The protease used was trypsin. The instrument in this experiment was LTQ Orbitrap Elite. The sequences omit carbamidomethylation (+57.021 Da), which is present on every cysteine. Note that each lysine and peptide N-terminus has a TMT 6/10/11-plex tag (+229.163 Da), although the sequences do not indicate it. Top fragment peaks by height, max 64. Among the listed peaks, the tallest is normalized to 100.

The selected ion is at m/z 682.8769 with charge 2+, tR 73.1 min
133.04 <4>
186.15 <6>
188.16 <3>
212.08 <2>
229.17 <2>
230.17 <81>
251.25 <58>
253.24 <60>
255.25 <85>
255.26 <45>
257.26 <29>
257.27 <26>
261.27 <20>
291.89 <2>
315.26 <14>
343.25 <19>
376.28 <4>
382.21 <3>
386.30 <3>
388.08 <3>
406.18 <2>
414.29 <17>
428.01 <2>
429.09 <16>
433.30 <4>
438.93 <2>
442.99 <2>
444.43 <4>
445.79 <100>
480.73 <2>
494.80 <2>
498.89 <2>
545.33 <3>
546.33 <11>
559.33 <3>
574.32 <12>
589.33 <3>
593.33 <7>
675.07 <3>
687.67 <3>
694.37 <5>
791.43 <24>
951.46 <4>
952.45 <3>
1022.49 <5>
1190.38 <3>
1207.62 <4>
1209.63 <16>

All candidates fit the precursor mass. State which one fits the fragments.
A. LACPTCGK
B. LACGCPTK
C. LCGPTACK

A
The b and y ion matches total 10 for A, 7 for B and 3 for C.

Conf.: confident, 99%
Marked peaks: 133.04 (immonium C(cam)), 230.17 (whole tag), 315.26 (a1), 343.25 (b1), 376.28 (y1), 386.30 (a2), 414.29 (b2), 433.30 (y2), 546.33 (a3), 574.32 (b3), 593.33 (y3), 694.37 (y4), 791.43 (y5), 951.46 (y6), 1022.49 (y7)